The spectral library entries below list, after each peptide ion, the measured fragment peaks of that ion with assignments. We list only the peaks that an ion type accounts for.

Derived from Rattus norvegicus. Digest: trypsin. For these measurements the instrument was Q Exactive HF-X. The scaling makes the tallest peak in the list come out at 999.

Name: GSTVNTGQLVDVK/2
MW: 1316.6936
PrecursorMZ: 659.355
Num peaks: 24
216.100 207 internal NT
228.100 999 b3-H2O
242.150 55 internal QL
246.110 184 b3
246.180 500 y2
299.170 273 internal GQL
327.170 241 b4-H2O
328.190 75 internal LVD
361.210 474 y3
400.220 99 internal TGQL
401.180 92 internal NTGQ
460.280 253 y4
478.270 64 y9-H2O^2
478.760 66 y9-NH3^2
573.360 200 y5
578.320 58 y11-H2O^2
701.420 74 y6
741.420 68 y7-NH3
758.440 474 y7
859.490 410 y8
955.510 150 y9-H2O
956.510 309 y9-NH3
973.530 915 y9
1055.570 54 y10-NH3
Estimated confidence: 0.99